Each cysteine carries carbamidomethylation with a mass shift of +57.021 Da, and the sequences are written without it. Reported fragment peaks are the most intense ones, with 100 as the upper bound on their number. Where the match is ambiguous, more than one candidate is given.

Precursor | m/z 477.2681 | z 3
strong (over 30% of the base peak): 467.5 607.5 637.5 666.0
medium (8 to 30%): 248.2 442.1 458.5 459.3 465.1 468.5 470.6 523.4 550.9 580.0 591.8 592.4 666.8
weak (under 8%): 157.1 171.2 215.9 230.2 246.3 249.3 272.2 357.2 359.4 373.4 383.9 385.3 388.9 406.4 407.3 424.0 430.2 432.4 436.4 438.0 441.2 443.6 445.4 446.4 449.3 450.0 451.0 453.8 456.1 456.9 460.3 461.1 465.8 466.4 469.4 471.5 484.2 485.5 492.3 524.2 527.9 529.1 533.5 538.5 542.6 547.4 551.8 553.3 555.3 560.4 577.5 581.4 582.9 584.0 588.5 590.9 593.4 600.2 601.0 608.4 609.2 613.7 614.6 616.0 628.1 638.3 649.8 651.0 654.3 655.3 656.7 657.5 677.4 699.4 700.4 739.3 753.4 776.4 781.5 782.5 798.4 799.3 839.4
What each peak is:
248.2  y_2+ +TK
677.4  y_6+
523.4  y_10++
580.0  y_11++ +L
637.5  y_12++ +D
666.0  y_13++ +G
272.2  b_3+ +VGD
385.3  b_4+ +L
654.3  b_7+ +VVA
753.4  b_8+ +V
470.6  b_10++ +GE
591.8  b_12++ +KD
230.2  y_2-H2O+
465.1  y_9-H2O++ or y_9-NH3++
Rank 1: VGDLVVAVGEKDTK
ID confidence: high
Modifications: none
Formula: C62H108N16O22
Theoretical neutral mass: 1428.7824 Da
Matched intensity: 44%
Cleavages seen: 8 of 13
Neutral mass: 1428.782 Da
Residues the ladder does not order: V5-A7, G9-E10, K11-D12, T13-K14

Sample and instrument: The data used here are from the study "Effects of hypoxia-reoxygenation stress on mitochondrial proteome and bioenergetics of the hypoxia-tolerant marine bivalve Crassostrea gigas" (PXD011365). The sample is from Magallana gigas. The sample: material: gill mitochondria; extract: phosphoprotein-enriched mitochondrial proteins. Proteins were proteolysed with trypsin. Low-resolution MS/MS; allow 0.5 m/z on fragment masses.